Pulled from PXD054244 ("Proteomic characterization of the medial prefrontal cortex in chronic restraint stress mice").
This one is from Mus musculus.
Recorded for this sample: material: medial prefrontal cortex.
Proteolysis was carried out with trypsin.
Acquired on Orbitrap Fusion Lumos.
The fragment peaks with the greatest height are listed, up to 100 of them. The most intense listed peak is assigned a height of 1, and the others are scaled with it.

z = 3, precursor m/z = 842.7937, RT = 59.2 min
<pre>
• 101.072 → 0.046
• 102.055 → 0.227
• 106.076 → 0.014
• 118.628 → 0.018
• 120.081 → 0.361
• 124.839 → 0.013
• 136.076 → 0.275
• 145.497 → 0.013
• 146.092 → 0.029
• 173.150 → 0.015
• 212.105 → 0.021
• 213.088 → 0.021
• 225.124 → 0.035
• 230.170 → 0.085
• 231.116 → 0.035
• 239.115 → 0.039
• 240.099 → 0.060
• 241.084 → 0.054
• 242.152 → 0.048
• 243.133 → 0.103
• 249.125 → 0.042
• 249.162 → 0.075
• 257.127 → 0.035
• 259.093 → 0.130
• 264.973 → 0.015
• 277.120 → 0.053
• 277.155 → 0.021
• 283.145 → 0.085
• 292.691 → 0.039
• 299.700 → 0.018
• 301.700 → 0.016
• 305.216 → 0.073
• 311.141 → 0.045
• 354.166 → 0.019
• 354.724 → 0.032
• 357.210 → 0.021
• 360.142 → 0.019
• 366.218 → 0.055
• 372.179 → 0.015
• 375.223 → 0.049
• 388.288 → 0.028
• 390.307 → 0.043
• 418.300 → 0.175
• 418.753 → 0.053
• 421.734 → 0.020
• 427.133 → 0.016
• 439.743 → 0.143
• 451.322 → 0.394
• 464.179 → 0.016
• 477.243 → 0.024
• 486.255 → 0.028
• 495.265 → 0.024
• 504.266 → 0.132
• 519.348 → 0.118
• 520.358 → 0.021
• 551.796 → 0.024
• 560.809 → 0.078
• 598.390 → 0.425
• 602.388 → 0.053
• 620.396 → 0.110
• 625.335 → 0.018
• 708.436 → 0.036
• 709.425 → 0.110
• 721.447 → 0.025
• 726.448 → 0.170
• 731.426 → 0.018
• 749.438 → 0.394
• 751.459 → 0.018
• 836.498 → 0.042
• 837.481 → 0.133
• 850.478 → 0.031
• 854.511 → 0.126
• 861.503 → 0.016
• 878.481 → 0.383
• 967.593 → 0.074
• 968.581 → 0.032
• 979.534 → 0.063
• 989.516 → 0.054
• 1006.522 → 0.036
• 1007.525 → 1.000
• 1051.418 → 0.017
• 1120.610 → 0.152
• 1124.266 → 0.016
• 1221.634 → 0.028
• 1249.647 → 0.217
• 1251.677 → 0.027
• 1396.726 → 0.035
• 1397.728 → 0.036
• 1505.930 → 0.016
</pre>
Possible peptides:
#1 (tmtpro)-ITTEEEIEFYIQQFK(tmtpro) (99%)
Modified residues: a TMTpro tag on the N-terminus and a TMTpro tag on K15; Residues whose order the peaks leave open: none
Marked peaks: Q immonium at 101.07; E immonium at 102.06; F immonium at 120.08; Y immonium at 136.08; int EI-H2O at 225.12; int EE-H2O at 241.08; int IQ at 242.15; int EI at 243.13; int EF-CO at 249.13; int YI-CO at 249.16; int QQ at 257.13; int EE at 259.09; int EF at 277.12; int YI at 277.16; int FY-CO at 283.15; y2(2+) at 299.70; tag ion at 305.22; int FY at 311.14; int EEI-H2O at 354.17; int TEE at 360.14; int EEI at 372.18; a1 at 390.31; b1 at 418.30; y1 at 451.32; b2 at 519.35; y2 at 598.39; b3-H2O at 602.39; b3 at 620.40; y3-H2O at 708.44; y3-NH3 at 709.43; a4 at 721.45; y3 at 726.45; b4-H2O at 731.43; b4 at 749.44; y4-H2O at 836.50; y4-NH3 at 837.48; y4 at 854.51; b5 at 878.48; y5 at 967.59; a6 at 979.53; b6-H2O at 989.52; b6 at 1007.53; b7 at 1120.61; b8 at 1249.65; b9 at 1396.73; b9 13C at 1397.73